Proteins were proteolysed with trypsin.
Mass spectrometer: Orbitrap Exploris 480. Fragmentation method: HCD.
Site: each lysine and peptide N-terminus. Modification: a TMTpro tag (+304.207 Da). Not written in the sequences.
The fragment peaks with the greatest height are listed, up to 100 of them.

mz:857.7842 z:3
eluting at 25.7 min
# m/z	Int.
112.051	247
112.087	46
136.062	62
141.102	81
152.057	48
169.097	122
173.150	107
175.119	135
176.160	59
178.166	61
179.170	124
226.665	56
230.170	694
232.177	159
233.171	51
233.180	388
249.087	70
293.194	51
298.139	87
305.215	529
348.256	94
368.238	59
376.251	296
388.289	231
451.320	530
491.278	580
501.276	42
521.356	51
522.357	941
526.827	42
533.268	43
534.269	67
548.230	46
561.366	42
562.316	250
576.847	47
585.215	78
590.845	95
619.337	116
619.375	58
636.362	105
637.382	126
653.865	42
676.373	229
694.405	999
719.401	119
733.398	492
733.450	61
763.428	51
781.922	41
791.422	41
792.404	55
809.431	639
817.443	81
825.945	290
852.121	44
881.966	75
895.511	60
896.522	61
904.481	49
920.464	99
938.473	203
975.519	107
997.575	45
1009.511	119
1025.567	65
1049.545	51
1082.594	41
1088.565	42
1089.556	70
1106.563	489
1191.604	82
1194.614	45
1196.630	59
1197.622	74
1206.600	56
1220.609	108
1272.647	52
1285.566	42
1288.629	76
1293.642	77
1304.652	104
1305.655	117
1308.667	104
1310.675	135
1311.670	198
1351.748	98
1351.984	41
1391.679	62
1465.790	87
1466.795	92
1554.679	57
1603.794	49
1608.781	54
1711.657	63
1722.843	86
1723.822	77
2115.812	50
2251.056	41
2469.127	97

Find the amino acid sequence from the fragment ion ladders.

The uncharged mass of the precursor at m/z 857.7842 (3+) is 2570.331 Da.

y-ion ladder, read starting at the C-terminus, from H2O plus a proton (19.018):
y1 451.320: +432.302 = K(+304.21)
y2 522.357: +71.037 = A
y3 637.382: +115.025 = D
y4 694.405: +57.023 = G
y5 809.431: +115.026 = perhaps D
y6 938.473: +129.042 = E
y7 1009.511: +71.038 = A
y8 1106.563: +97.052 = P
y9 1220.609: +114.046 = N
y11 1391.679: +171.070 = a gap, perhaps G + N
Last y -> MH+ (whole peptide): 1179.66 = a gap, not read here

b series from the N-terminal end, starting value H+ (1.007):
b1 376.251: +375.244 = A with the terminal +304.21
b2 491.278: +115.027 = D
b3 562.316: +71.038 = A
b4 619.337: +57.021 = G
b? 1351.748: +732.411 = a gap, not read here
b? 1465.790: +114.042 = N

Joining the ladders at b 619.337 and y 1391.679: 561.33 = a gap, perhaps E + K(+304.21)

Putting the steps together: ADAG{561.33}{171.070}NPAE{115.026}GDAK. This is not a full sequence.

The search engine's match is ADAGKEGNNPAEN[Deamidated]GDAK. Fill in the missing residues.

561.33 = K[TMTpro]E (calculated 561.345)
171.070 = GN (calculated 171.064)
115.026 = N[Deamidated] (calculated 115.027)
Whole peptide: calculated 2570.339 Da, measured 2570.331.

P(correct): 0.99
Assigned peaks: 141.10 int(PA-CO), 169.10 int(PA), 298.14 int(PAE), 305.22 whole tag, 348.26 a1, 376.25 b1, 451.32 y1, 491.28 b2, 522.36 y2, 561.37 int(AGK), 562.32 b3, 585.22 int(PAEN[Deamidated]GD), 590.85 b6++, 619.34 b4, 619.38 y3-H2O, 637.38 y3, 676.37 b8++, 694.41 y4, 733.40 b9++, 781.92 b10++, 791.42 y5-H2O, 792.40 y5-NH3, 809.43 y5, 817.44 b11++, 881.97 b12++, 920.46 y6-H2O, 938.47 y6, 1009.51 y7, 1106.56 y8, 1220.61 y9, 1351.75 b8, 1391.68 y11, 1465.79 b9, 1466.80 b9 isotope